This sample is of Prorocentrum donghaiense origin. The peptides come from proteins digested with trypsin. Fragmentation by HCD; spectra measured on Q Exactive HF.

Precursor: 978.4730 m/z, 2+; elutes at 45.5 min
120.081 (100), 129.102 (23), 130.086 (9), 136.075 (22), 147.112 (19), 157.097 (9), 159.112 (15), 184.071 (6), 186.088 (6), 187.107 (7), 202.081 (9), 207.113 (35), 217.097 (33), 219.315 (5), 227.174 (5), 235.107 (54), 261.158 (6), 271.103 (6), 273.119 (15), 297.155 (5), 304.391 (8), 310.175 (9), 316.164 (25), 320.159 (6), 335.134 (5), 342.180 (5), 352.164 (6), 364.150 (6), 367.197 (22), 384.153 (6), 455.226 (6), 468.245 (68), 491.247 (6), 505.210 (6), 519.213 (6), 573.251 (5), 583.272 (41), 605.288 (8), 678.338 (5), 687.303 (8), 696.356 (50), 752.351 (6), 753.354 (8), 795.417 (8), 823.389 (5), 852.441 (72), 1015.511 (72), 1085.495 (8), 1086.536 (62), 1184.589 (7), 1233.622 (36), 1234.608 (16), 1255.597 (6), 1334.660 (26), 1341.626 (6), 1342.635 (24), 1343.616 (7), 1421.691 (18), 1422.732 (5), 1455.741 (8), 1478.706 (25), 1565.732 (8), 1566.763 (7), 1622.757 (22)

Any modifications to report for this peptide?
Modifications to report: none.

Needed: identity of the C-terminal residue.
Lysine, written K.

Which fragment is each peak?
immonium F	120.081
y9	1015.511
y8	852.441
y4	468.245
y10	1086.536
b2	235.107
y6	696.356
y5	583.272
y11	1233.622
a2	207.113
b2-H2O	217.097
y12	1334.660
b3-H2O	316.164
y14	1478.706
y1-H2O	129.102
y3	367.197
immonium Y	136.075
y16	1622.757
y1	147.112
y13	1421.691
internal SV-CO	159.112
y1-NH3	130.086
internal VG	157.097
internal GSG	202.081
y2	310.175
y15	1565.732
y7	795.417
internal SV	187.107
internal TFA	320.159
internal GSG-H2O	184.071
y6-H2O	678.338

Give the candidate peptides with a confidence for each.
* FSVGSGSTFAYGVLDTGYK - confident, 99%

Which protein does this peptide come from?
Proteasome subunit beta (PCOR1329_LOCUS69665, A0ABN9WQM9, Prorocentrum cordatum), residues 194 to 212.